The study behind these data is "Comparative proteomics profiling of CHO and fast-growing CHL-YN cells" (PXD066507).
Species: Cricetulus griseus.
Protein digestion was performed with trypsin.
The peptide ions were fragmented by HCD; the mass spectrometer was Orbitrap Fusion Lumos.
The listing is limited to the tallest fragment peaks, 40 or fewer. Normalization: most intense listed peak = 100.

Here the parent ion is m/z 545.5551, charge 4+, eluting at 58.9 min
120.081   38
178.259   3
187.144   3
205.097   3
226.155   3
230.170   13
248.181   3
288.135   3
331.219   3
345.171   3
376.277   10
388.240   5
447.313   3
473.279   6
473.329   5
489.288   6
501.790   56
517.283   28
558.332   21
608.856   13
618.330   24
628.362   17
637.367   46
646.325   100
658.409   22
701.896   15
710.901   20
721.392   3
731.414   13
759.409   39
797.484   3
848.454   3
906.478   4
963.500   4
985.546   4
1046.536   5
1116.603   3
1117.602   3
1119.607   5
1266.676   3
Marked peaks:
  646.325 b4
  501.790 y7(2+)
  637.367 y10(2+)
  759.409 b5
  120.081 imm(F)
  517.283 b3
  618.330 a4
  658.409 y4
  558.332 y8(2+)
  710.901 y11(2+)
  628.362 y10-H2O(2+)
  701.896 y11-H2O(2+)
  230.170 tag ion
  731.414 a5
  608.856 y9(2+)
  376.277 y1
  489.288 a3
  473.279 y6(2+)
  1046.536 b8-H2O
  388.240 b2
  963.500 b7
  906.478 b6
  985.546 y7-NH3
  447.313 y2
  331.219 b1
  345.171 internal GMR
  797.484 y5-NH3
  205.097 internal FG
Peptide call: (+229.16)-TGEEIFGTIGMRPNAK(+229.16) (near certain, 99%)
PTMs: a TMT 6/10/11-plex tag on the N-terminus and a TMT 6/10/11-plex tag on K16; Elemental formula: C90[13C]8H161N23[15N]2O28S; Precursor mass error: +1.8 ppm; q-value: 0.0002; Protein: type I protein arginine methyltransferase (Prmt1, A0A8C2MIT8); Protein's organism: Cricetulus griseus; Neutral mass: 2178.191 Da; Order not fixed by the main ion series: M11-R12, P13-N14